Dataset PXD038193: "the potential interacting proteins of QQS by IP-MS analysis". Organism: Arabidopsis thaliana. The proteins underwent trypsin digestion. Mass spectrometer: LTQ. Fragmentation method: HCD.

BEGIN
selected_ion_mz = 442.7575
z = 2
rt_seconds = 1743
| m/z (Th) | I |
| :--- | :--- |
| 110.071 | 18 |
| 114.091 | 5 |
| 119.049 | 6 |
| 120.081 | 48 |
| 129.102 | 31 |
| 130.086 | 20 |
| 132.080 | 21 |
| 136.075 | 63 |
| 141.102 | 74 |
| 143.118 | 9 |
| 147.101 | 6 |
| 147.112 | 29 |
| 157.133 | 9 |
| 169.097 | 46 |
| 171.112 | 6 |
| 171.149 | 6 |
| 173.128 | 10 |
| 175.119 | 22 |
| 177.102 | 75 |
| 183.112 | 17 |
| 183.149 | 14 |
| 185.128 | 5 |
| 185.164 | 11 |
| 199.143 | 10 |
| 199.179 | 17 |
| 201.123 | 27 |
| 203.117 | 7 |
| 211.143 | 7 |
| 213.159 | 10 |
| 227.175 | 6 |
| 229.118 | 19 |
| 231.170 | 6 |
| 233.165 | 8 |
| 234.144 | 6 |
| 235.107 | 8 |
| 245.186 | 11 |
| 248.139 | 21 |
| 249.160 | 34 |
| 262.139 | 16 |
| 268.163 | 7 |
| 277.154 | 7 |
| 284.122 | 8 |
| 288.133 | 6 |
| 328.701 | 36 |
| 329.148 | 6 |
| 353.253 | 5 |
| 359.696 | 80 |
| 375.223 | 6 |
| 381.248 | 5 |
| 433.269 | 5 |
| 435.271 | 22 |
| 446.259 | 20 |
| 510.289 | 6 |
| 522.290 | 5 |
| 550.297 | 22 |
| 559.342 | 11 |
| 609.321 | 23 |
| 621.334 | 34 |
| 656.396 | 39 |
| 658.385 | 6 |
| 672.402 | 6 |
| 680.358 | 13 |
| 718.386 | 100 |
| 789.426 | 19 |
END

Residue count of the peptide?
Its length is 8 residues.

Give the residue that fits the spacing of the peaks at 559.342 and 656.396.
The two peaks differ by 97.054; this matches proline (P), residue mass 97.053.

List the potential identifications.
* LDPLGLEK (confidence 0.95)

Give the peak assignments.
y1 +K 147.112, y4 +GLE 446.259, y5 +L 559.342, y6 +P 656.396, y6²⁺ 328.701, b2 +LD 229.118, y1-H2O 129.102, y1-NH3 130.086, a2 201.123